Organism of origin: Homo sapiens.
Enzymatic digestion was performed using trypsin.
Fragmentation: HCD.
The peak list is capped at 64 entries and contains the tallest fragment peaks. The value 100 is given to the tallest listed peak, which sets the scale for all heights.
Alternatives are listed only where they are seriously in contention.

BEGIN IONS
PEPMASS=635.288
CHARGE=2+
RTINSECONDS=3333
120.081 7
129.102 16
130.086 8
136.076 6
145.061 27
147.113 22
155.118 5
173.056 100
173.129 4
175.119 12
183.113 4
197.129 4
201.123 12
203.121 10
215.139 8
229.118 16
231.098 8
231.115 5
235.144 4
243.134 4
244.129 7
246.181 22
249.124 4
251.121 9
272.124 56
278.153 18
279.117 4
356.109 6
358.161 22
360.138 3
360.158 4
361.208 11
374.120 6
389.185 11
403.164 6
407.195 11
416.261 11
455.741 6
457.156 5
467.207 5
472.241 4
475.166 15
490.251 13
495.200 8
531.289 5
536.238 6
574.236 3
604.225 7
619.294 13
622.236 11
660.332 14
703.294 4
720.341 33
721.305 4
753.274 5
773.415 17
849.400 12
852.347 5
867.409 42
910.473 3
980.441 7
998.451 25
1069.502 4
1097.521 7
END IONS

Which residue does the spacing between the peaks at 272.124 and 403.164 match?
The match is methionine (M): gap 131.040, residue mass 131.040.

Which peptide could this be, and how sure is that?
[Carbamyl]-EVMFTEEDVK
Chance of being right: 99%
Other possibilities: none found

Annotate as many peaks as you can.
{"120.081": "Imm-F", "129.102": "y1-H2O", "130.086": "y1-NH3", "145.061": "a1", "147.113": "y1", "173.056": "b1", "203.121": "internal-VM-CO", "231.098": "internal-TE", "231.115": "internal-VM", "244.129": "a2", "246.181": "y2", "249.124": "internal-FT", "251.121": "internal-MF-CO", "272.124": "b2", "279.117": "internal-MF", "356.109": "internal-EED-H2O", "360.138": "internal-TEE", "361.208": "y3", "374.120": "internal-EED", "403.164": "b3", "472.241": "y4-H2O", "475.166": "internal-TEED", "490.251": "y4", "619.294": "y5", "720.341": "y6", "849.400": "y7-H2O", "867.409": "y7", "980.441": "y8-H2O", "998.451": "y8", "1097.521": "y9"}

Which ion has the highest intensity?
The peak at m/z 173.056 is b1: the first residue (E), charge 1+.